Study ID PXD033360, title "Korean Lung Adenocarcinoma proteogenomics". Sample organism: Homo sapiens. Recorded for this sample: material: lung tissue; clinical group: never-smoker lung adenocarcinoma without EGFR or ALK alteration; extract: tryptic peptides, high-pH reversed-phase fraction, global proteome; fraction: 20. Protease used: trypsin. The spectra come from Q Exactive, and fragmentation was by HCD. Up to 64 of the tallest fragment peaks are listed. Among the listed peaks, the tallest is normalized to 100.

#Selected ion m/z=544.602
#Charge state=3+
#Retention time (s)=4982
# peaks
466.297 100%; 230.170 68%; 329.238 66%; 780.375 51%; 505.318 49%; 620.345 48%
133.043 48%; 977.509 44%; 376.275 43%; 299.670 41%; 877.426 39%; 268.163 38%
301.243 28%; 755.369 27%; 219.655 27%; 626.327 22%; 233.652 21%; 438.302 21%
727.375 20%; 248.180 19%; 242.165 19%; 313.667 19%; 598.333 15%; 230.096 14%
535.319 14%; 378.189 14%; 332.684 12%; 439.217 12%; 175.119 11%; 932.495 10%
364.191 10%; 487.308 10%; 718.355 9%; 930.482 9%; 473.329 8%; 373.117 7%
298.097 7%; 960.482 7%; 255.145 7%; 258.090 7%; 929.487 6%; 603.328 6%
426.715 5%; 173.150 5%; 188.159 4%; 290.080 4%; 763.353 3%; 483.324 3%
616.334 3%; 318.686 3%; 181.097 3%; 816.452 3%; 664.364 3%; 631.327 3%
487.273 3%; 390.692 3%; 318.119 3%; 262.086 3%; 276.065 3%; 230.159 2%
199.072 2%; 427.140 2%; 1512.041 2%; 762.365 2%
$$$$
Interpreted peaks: 466.30 = b2, 230.17 = cleaved tag, 329.24 = b1, 780.38 = y4, 505.32 = y2, 620.35 = y3, 133.04 = imm. C(cam), 376.28 = y1, 877.43 = y5, 301.24 = a1, 755.37 = b4, 626.33 = b3, 233.65 = b2²⁺, 438.30 = a2, 727.38 = a4, 313.67 = b3²⁺, 598.33 = a3, 230.10 = int(PC[+57.0215]-CO), 378.19 = b4²⁺, 439.22 = y5²⁺, 487.31 = y2-H2O, 373.12 = int(PC[+57.0215]D), 298.10 = int(HC[+57.0215]), 258.09 = int(PC[+57.0215]), 426.72 = b5²⁺, 290.08 = int(C[+57.0215]E), 763.35 = y4-NH3, 390.69 = y4²⁺, 262.09 = int(C[+57.0215]E-CO), 276.07 = int(C[+57.0215]D), 427.14 = int(HC[+57.0215]E), 762.37 = y4-H2O
Candidate peptides:
- [+229.1629]-VHC[+57.0215]EPC[+57.0215]DEK[+229.1629] [99%]
Modified residues: a TMT 6/10/11-plex tag on the N-terminus, carbamidomethylation on C3, carbamidomethylation on C6 and a TMT 6/10/11-plex tag on K9 | Elemental formula: C62[13C]8H112N16[15N]2O22S2 | Share of listed intensity explained: 70% | Bond coverage: 8 of 8 | Observed mass: 1630.784 Da | Specificity: one end was not made by the enzyme